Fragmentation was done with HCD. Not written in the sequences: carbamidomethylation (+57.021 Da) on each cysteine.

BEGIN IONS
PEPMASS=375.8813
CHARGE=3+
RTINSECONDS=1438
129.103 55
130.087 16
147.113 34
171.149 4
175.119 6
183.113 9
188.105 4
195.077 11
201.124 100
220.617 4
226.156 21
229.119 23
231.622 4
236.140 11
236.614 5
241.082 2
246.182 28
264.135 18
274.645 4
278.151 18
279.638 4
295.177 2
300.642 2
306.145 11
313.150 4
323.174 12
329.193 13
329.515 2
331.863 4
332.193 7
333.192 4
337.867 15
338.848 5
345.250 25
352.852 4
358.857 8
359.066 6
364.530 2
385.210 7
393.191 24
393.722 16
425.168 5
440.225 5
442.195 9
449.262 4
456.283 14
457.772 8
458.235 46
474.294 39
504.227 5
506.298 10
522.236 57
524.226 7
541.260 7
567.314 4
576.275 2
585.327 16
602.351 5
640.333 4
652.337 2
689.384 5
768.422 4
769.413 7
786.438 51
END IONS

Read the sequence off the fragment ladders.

Precursor record: m/z 375.8813 | charge 3+ | neutral mass 1124.622 Da.

The y ladder begins at 19.018 (water plus a proton) and is read from the C-terminus:
y1 147.113: +128.095 = K
y2 246.182: +99.069 = V
y3 345.250: +99.068 = V
y4 474.294: +129.044 = E
y5 602.351: +128.057 = Q
y6 689.384: +87.033 = S
y7 786.438: +97.054 = P
Last y -> MH+ (whole peptide): 339.19 = unidentified residues

These steps get as far as (339.19 Da)PSQEVVK, leaving the gaps open.

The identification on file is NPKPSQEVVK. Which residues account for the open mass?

Gap 339.19 -> NPK (339.191)
Total: 1124.619 Da calculated, 1124.622 Da from the precursor.

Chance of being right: 99%
Interpreted peaks: {"129.10": "y1-H2O", "786.44": "y7", "474.29": "y4", "147.11": "y1", "246.18": "y2", "345.25": "y3", "393.72": "y7++", "130.09": "y1-NH3", "585.33": "y5-NH3", "337.87": "y9+++", "456.28": "y4-H2O", "323.17": "b3-NH3", "195.08": "b2-NH3", "506.30": "y9++", "442.20": "PSQE internal", "457.77": "y8++", "769.41": "y7-NH3", "541.26": "PSQEV internal", "385.21": "y7-NH3++", "689.38": "y6", "602.35": "y5", "768.42": "y7-H2O", "640.33": "PSQEVV internal", "449.26": "y8-NH3++", "313.15": "PSQ internal", "652.34": "b6"}